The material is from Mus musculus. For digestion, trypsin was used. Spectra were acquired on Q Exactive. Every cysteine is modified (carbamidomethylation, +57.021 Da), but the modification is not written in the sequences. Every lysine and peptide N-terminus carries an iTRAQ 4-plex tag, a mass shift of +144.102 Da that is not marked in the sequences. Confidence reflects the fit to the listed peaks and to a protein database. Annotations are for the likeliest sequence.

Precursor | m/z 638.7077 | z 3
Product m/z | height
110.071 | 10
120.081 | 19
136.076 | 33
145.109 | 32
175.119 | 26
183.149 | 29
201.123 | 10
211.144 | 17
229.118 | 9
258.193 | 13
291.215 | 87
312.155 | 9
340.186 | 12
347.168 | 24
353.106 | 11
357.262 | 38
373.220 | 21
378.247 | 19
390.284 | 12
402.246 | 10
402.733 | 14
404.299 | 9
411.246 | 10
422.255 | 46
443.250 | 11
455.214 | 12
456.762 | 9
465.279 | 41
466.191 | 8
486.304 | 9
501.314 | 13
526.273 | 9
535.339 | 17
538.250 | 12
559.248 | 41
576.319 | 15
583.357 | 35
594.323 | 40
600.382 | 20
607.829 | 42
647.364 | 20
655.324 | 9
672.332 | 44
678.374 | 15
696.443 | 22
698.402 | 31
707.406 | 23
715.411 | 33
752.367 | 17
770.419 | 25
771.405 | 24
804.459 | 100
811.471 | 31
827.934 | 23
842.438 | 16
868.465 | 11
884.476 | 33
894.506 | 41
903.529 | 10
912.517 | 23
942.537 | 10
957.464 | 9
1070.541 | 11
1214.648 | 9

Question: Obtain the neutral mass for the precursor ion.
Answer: 1913.101 Da, where the mass equals 3 times (m/z − 1.00728).

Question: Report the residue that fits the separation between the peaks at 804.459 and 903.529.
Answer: The difference is 99.070, which corresponds to valine (V), residue mass 99.068.

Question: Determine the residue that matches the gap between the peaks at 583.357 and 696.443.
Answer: Between the peaks lies a gap of 113.086, matching leucine or isoleucine (L/I), for which the residue mass is 113.084.

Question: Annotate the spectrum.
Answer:
291.215 → y1 +K
378.247 → y2 +S
465.279 → y3 +S
594.323 → y4 +E
707.406 → y5 +L
804.459 → y6 +P
402.733 → y6^2
903.529 → y7 +V
258.193 → b1 +L
357.262 → b2 +V
583.357 → b4 +PE
696.443 → b5 +L
811.471 → b6 +D
912.517 → b7 +T
770.419 → y13-18^2
894.506 → b7-18
340.186 → internal-PEL
455.214 → internal-PELD
145.109 → tag ion

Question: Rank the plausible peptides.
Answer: LVPELDTVVPLESSK (0.99)

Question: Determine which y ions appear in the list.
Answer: y1, y2, y3, y4, y5, y6 and y7.

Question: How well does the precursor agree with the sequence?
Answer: Against the calculated m/z of 638.7061, the error is +2.5 ppm.

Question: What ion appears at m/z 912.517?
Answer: Ion: b7. m/z: 912.517. Corresponds to the first 7 residues (LVPELDT), charge 1+.